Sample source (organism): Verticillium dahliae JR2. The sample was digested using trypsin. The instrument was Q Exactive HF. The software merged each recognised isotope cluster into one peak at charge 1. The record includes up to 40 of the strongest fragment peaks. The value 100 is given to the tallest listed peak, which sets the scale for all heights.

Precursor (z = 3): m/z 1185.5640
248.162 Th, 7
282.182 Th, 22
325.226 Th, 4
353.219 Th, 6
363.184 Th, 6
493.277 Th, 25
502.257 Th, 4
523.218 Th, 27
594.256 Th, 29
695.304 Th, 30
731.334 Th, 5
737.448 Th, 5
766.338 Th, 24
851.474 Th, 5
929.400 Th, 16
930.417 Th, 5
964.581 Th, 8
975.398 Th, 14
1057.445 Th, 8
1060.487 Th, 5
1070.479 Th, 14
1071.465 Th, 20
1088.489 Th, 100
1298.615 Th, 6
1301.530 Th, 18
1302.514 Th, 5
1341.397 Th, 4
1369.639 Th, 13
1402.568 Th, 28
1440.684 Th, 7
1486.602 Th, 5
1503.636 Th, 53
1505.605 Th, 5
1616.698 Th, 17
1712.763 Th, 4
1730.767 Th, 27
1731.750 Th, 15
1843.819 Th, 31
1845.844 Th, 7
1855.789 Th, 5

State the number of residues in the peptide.
The peptide is 33 residues long.

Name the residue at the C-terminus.
It is lysine (K).

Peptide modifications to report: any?
The answer is yes: carbamidomethylation on C30.

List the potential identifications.
TGNTKNDEDIPLAAGTILNITTDEQYATAC[Carbamidomethyl]DTK [99%]

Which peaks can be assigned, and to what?
m/z 1088.489: b10
m/z 1503.636: y13
m/z 1843.819: y16
m/z 695.304: y6
m/z 594.256: y5
m/z 1402.568: y12
m/z 523.218: y4
m/z 1730.767: y15
m/z 766.338: y7
m/z 282.182: int PLA
m/z 1071.465: b10-NH3
m/z 1301.530: y11
m/z 1616.698: y14
m/z 929.400: y8
m/z 975.398: b9
m/z 1070.479: b10-H2O
m/z 1369.639: b13
m/z 1057.445: y9
m/z 248.162: y2
m/z 1440.684: b14
m/z 1298.615: b12
m/z 363.184: y3
m/z 353.219: int PLAA
m/z 731.334: b7
m/z 1486.602: y13-NH3
m/z 1060.487: a10
m/z 502.257: b5
m/z 1712.763: y15-H2O

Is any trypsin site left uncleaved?
Yes: after K5 (1 in all).

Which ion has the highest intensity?
The peak at m/z 1088.489 is assigned to b10, which represents the first 10 residues (TGNTKNDEDI), charge 1+.